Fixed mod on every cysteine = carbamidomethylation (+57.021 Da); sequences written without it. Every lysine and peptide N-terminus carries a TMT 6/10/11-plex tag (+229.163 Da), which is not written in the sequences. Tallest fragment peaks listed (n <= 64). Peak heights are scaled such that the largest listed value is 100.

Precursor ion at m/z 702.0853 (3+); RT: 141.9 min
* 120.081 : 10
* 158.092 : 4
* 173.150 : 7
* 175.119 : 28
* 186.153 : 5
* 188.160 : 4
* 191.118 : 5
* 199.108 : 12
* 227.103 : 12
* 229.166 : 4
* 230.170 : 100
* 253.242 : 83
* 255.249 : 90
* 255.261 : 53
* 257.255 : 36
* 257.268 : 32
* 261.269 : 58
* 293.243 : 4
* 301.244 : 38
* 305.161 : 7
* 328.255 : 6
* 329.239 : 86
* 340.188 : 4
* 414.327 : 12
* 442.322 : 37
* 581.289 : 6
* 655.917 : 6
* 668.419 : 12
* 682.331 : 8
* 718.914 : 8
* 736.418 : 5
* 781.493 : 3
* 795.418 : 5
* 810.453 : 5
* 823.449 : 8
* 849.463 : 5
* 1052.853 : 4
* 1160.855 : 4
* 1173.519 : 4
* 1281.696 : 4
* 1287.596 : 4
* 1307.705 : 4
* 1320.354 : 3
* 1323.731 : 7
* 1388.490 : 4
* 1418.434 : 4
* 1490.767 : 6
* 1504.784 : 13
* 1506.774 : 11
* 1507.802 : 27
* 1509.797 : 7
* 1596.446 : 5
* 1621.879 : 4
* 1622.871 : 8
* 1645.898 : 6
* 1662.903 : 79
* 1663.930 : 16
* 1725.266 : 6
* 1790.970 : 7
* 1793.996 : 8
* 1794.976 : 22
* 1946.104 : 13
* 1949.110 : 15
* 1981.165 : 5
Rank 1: VIPELNGKLTGMAFR
Assignment confidence: very strong, 99%
PTMs: only the fixed ones
Molecular formula: C90[13C]8H164N22[15N]2O24S
Theoretical neutral mass: 2103.2280 Da
Error: +2.9 ppm
Bond coverage: 8 of 14
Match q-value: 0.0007
Measured neutral mass: 2103.234 Da
Residues the ladder does not order: P3-E4, N6-K8, G11-F14
Annotation: 175.119 y1, 581.289 y5, 682.331 y6, 795.418 y7, 1323.731 y10, 718.914 y11++, 1662.903 y13, 329.239 b1, 442.322 b2, 668.419 b4, 781.493 b5, 158.092 y1-NH3, 305.161 y2-NH3, 1645.898 y13-NH3, 823.449 y13-NH3++, 301.244 a1, 414.327 a2, 340.188 internal IPE, 120.081 immonium F, 230.170 whole tag

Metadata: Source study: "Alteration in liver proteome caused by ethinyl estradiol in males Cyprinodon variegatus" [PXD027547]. Organism: Cyprinodon variegatus. Conditions of this sample: run type: fraction series; material: liver; sex: male; TMT mix: 5 ethinyl estradiol 100 ng/L pools and 5 solvent control (DMSO) pools; time: 7 days exposure. Proteolytic enzyme: trypsin. The mass spectrometer was LTQ Orbitrap Elite.